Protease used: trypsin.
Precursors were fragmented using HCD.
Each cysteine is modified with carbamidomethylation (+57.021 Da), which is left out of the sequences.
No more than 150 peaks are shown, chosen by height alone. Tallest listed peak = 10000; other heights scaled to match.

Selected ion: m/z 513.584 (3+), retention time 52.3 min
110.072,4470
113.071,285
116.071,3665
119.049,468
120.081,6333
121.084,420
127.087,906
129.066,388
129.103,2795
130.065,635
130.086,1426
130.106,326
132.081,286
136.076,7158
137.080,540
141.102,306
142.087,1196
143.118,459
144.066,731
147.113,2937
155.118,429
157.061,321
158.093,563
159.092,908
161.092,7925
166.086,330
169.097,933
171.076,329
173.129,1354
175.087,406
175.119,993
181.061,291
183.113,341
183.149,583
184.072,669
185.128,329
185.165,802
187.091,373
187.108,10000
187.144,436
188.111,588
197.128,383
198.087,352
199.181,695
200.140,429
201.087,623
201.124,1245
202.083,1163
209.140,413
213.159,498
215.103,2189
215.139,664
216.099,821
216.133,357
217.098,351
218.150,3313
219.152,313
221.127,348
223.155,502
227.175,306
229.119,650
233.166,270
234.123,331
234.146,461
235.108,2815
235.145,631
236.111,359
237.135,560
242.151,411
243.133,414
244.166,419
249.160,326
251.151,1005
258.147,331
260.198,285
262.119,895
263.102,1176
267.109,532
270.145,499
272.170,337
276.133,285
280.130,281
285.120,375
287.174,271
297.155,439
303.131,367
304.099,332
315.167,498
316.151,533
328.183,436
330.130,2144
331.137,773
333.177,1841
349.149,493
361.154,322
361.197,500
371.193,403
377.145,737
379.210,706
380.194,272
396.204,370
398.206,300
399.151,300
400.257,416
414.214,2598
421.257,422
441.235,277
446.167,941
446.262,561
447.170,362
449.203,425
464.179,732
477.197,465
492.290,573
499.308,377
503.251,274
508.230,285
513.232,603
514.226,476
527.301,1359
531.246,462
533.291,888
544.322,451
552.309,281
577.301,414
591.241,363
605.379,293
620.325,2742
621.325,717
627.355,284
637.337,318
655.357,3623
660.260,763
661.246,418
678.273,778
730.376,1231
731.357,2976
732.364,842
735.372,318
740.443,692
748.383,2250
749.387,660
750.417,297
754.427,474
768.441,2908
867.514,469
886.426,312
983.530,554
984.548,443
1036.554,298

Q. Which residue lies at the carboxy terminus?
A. K = lysine.

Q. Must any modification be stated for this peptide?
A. The answer is no.

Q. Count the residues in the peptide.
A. 14 residues long.

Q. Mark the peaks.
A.
147.113: y1
218.150: y2
333.177: y3
446.262: y4
533.291: y5
620.325: y6
748.383: y7
215.103: b2
330.130: b3
477.197: b4
591.241: b5
678.273: b6
129.103: y1-H2O
130.086: y1-NH3
200.140: y2-H2O
201.124: y2-NH3
315.167: y3-H2O
316.151: y3-NH3
258.147: y5-H2O²⁺
730.376: y7-H2O
731.357: y7-NH3
660.260: b6-H2O
661.246: b6-NH3
187.108: a2
449.203: a4
285.120: internal QSS-H2O
303.131: internal QSS
349.149: internal FNS
377.145: internal DFN
464.179: internal DFNS
120.081: immonium F
121.084: immonium F isotope
130.106: y1-H2O isotope
188.111: a2 isotope
219.152: y2 isotope
331.137: b3 isotope
621.325: y6 isotope
732.364: y7-NH3 isotope
749.387: y7 isotope

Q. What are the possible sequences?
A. DVDFNSIQSSIDAK
Chance of being right: 99%
Alternatives: none found